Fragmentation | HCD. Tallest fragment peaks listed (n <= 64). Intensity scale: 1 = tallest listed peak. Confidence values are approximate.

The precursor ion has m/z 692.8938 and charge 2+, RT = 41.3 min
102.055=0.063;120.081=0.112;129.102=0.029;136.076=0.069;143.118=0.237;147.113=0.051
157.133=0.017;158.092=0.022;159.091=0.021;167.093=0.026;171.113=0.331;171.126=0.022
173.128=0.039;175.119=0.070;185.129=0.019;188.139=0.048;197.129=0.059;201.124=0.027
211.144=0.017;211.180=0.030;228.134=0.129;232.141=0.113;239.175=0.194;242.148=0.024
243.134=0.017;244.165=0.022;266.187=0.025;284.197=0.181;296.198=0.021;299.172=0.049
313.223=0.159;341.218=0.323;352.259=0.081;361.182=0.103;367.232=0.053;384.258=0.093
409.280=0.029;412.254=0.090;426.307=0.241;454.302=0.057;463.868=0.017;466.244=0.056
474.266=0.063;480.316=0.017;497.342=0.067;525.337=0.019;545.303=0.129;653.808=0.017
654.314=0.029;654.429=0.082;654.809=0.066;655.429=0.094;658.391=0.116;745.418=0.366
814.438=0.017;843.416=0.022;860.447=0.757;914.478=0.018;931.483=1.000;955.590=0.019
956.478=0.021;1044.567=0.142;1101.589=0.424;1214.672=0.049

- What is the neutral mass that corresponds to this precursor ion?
  From (m/z − 1.00728) × 2 we get 1383.773 Da.

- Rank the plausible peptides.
  GLLGLAN(+0.98)SLAIEGR, almost certain

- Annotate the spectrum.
  102.055: immonium E, 143.118: a2, 157.133: internal LA-CO, 158.092: y1-NH3, 171.113: b2, 173.128: internal SL-CO, 175.119: y1, 185.129: internal LA, 201.124: internal SL, 232.141: y2, 242.148: internal GLA, 243.134: internal IE, 266.187: b3-H2O, 284.197: b3, 313.223: a4, 341.218: b4, 361.182: y3, 426.307: a5, 454.302: b5, 466.244: y9 2+, 474.266: y4, 497.342: a6, 525.337: b6, 545.303: y5, 658.391: y6, 745.418: y7, 843.416: y8-NH3, 860.447: y8, 931.483: y9, 1044.567: y10, 1101.589: y11, 1214.672: y12

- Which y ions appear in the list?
  y1, y2, y3, y4, y5, y6, y7, y8, y9, y10, y11 and y12.

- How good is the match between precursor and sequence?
  From the calculated m/z, 692.8934, an error of +0.6 ppm follows.

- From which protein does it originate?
  Peroxisomal multifunctional enzyme type 2 (HSD17B4, P51659), residues 170 to 183.